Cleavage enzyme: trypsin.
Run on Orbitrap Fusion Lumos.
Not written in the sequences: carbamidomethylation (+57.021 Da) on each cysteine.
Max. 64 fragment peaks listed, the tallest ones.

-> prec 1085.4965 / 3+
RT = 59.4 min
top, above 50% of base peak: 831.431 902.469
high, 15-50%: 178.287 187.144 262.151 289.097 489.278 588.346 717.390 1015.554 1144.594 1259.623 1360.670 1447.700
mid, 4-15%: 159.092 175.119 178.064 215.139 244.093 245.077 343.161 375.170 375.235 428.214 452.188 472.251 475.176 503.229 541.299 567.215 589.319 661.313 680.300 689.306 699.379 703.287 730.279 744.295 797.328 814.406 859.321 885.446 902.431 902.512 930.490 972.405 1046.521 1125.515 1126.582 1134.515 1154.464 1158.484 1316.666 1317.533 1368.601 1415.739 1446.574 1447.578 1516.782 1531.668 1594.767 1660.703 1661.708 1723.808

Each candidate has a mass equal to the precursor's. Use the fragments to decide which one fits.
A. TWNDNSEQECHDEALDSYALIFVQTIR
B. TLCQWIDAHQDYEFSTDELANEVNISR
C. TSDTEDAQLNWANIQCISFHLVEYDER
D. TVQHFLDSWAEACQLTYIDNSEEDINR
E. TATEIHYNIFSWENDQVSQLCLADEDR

B
Ion types: b and y; matched: 1 for A, 23 for B, 1 for C, 1 for D and 1 for E.

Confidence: firm
Ions assigned: 159.092 (immonium W); 175.119 (y1); 187.144 (a2); 215.139 (b2); 244.093 (internal-QD); 245.077 (internal-DE); 262.151 (y2); 289.097 (internal-CQ); 343.161 (internal-NEV); 375.170 (b3); 375.235 (y3); 428.214 (internal-ELAN); 452.188 (internal-DAHQ); 472.251 (y4-NH3); 475.176 (internal-CQW); 489.278 (y4); 503.229 (b4); 588.346 (y5); 661.313 (a5); 689.306 (b5); 699.379 (y6-H2O); 717.390 (y6); 814.406 (y7-NH3); 831.431 (y7); 885.446 (y8-NH3); 902.469 (y8); 1015.554 (y9); 1125.515 (b9); 1126.582 (y10-H2O); 1144.594 (y10); 1259.623 (y11); 1360.670 (y12); 1368.601 (b11); 1447.700 (y13); 1531.668 (b12); 1594.767 (y14); 1660.703 (b13); 1661.708 (b13+i); 1723.808 (y15)